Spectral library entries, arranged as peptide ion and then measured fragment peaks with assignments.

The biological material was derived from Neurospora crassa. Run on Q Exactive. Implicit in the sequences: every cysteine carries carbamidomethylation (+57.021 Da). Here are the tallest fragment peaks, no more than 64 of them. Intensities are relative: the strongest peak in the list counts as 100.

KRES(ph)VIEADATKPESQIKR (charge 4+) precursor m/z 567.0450
102.056(10%) = Imm-E|110.072(61%)|115.087(9%)|120.081(32%)|129.103(100%)|
130.087(6%)|133.065(13%)|133.087(6%)|136.064(5%)|136.076(84%)|
141.103(6%)|147.113(9%)|155.082(7%)|166.061(6%)|169.098(8%)|
169.134(17%)|173.129(6%)|175.119(35%) = y1|183.150(9%)|185.166(7%)|
187.072(7%)|197.128(15%)|199.108(6%)|201.124(6%)|207.114(8%)|
211.144(12%)|230.151(15%)|233.165(14%)|251.151(13%)|261.161(6%)|
269.163(6%)|277.674(20%)|291.672(19%) = b5-H3PO4 2+|298.104(6%)|302.723(8%)|
303.111(9%)|310.216(10%)|334.217(32%)|337.189(7%)|343.218(14%)|
347.114(6%)|376.222(9%)|383.205(13%)|398.218(21%)|399.100(37%)|
429.246(14%) = y7 2+|464.269(6%)|483.264(11%) = b4-H3PO4|489.307(15%)|493.296(8%) = y8 2+|
565.313(9%)|579.335(6%) = y10 2+|582.337(23%) = b5-H3PO4|608.358(7%)|631.390(20%) = y5|
672.383(9%)|685.430(23%)|717.395(6%)|727.886(8%) = y13-H2O 2+|736.895(8%) = y13 2+|
760.434(7%) = y6|762.378(6%)|778.468(13%)|857.485(69%) = y7
Probability correct: 0.99